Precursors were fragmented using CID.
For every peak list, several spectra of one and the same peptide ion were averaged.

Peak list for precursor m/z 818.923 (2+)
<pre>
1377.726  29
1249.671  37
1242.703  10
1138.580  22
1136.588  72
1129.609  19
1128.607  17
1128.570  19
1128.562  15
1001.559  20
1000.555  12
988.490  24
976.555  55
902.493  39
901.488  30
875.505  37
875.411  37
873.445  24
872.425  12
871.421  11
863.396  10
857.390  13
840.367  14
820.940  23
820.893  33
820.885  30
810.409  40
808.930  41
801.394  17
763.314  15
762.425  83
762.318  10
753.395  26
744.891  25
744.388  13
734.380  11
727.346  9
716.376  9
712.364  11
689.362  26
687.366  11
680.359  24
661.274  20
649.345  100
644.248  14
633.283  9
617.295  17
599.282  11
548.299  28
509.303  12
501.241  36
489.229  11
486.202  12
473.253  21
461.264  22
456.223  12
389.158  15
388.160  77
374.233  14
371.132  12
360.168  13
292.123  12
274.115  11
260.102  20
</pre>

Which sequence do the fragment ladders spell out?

The precursor, m/z 818.923 with charge state 2+, has neutral mass 1635.831 Da.

y series | from C-terminus | start H2O + H+ (19.018):
y? 374.233: +355.215 = residues left unassigned
y? 461.264: +87.031 = S
y? 548.299: +87.035 = S
y? 649.345: +101.046 = T
y? 762.425: +113.080 = L/I
y? 875.505: +113.080 = L/I
y? 976.555: +101.050 = T
y? 1136.588: +160.033 = maybe C + G; order not shown
y? 1249.671: +113.083 = L/I
y? 1377.726: +128.055 = Q
Whole peptide (MH+) minus the last y ion: 259.11 = maybe C + R, or M + Q; order not shown

b-ion series, N-terminus onward, starting at 1.007 (a proton):
b2 260.102: +259.095 = maybe C + R, or M + Q; order not shown
b3 388.160: +128.058 = Q
b4 501.241: +113.081 = L/I
b? 661.274: +160.033 = maybe C + G; order not shown
b? 762.318: +101.044 = T
b? 875.411: +113.093 = L/I
b? 988.490: +113.079 = L/I

Partial sequence: [gap 259.095]QL[gap 160.033]TLLTSS[gap 355.215]. L stands for leucine or isoleucine, which have the same mass.

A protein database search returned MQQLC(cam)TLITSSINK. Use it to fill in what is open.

Gap 259.095 -> MQ (259.099)
Gap 160.033 -> C(cam) (160.031)
Gap 355.215 -> INK (355.222)
Total: 1635.832 Da calculated, 1635.831 Da from the precursor.

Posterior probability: 99%
Assigned peaks: 649.345: y6; 762.425: y7; 388.160: b3; 1136.588: y10; 976.555: y9; 810.409: precursor-NH3^2; 1249.671: y11; 875.411: b7; 875.505: y8; 501.241: b4; 1377.726: y12; 548.299: y5; 753.395: y13^2; 689.362: y12^2; 744.891: y13-NH3^2; 988.490: b8; 680.359: y12-H2O^2; 461.264: y4; 473.253: a4; 260.102: b2; 661.274: b5; 389.158: b3 iso1; 644.248: b5-NH3; 374.233: y3; 360.168: a3; 857.390: b7-H2O; 744.388: y13-H2O^2; 371.132: b3-NH3; 274.115: internal LC(cam); 762.318: b6; 633.283: a5